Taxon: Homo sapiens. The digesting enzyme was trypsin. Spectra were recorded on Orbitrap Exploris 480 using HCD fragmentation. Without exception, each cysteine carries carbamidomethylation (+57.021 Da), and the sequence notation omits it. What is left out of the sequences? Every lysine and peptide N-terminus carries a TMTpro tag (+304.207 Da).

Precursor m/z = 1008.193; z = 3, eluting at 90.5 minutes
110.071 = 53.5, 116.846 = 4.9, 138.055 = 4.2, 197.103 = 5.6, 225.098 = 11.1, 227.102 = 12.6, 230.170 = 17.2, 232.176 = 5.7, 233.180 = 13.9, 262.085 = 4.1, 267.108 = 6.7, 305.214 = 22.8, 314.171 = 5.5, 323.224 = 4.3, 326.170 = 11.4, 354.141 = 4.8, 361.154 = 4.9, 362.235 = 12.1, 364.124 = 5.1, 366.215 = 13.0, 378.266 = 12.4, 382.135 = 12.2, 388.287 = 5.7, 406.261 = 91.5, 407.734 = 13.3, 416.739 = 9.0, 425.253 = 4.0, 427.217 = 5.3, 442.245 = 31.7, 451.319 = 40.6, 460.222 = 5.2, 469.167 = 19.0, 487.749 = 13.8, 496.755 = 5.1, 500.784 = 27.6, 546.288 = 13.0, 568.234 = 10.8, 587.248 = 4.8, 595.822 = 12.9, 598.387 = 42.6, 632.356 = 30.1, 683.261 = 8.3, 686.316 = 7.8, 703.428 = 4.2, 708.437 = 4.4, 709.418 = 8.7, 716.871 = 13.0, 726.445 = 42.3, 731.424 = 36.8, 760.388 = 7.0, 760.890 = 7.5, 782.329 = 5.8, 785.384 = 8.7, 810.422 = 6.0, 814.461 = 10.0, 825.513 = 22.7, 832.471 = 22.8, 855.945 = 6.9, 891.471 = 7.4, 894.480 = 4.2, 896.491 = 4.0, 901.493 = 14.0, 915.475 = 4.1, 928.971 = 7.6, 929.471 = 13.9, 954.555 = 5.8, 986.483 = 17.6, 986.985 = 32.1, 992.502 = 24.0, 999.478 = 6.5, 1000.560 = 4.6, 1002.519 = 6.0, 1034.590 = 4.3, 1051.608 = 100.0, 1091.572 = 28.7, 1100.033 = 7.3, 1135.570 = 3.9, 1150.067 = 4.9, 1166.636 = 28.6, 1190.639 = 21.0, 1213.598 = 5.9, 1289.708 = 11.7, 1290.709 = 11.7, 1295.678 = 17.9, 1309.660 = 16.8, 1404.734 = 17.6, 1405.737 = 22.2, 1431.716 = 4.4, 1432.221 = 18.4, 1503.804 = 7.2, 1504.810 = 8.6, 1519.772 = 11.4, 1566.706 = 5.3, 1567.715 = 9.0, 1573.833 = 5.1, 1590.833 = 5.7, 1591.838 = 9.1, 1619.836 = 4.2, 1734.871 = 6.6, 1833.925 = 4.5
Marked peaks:
451.319,y(1) +K
598.387,y(2) +F
726.445,y(3) +Q
825.513,y(4) +V
954.555,y(5) +E
1051.608,y(6) +P
1166.636,y(7) +D
1295.678,y(8) +E
716.871,y(9)++ +H
1519.772,y(10) +S
760.388,y(10)++
406.261,b(1) +T
632.356,b(3) +PE
731.424,b(4) +V
832.471,b(5) +T
992.502,b(6) +C
1091.572,b(7) +V
1190.639,b(8) +V
1289.708,b(9) +V
1404.734,b(10) +D
1503.804,b(11) +V
1590.833,b(12) +S
928.971,b(14)++ +HE
986.483,b(15)++ +D
708.437,y(3)-H2O
709.418,y(3)-NH3
1034.590,y(6)-NH3
814.461,b(5)-H2O
378.266,a(1)
703.428,a(4)
1002.519,precursor-NH3+++
197.103,internal-SH-CO
225.098,internal-SH
227.102,internal-PE
262.085,internal-TC
267.108,internal-HE
314.171,internal-VVD
326.170,internal-PEV
354.141,internal-SHE
361.154,internal-VTC
364.124,internal-HED-H2O
382.135,internal-HED
427.217,internal-PEVT
460.222,internal-VTCV
469.167,internal-SHED
587.248,internal-PEVTC
686.316,internal-PEVTCV
110.071,immonium H
305.214,whole tag
760.890,y(10)++ isotope
929.471,b(14)++ isotope
986.985,b(15)++ isotope
1290.709,b(9) isotope
1405.737,b(10) isotope
1504.810,b(11) isotope
1591.838,b(12) isotope
Candidate: TPEVTCVVVDVSHEDPEVQFK, 0.99
Modifications: only the fixed ones | Elemental formula: C121[13C]14H214N28[15N]4O43S | Monoisotopic mass: 3021.5614 Da | Bond coverage: 19 of 20 | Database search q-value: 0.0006 | Protein: Immunoglobulin heavy constant gamma 3 (IGHG3, P01860) | Position in protein: 186-206 | Organism: Homo sapiens | Measured neutral mass: 3021.557 Da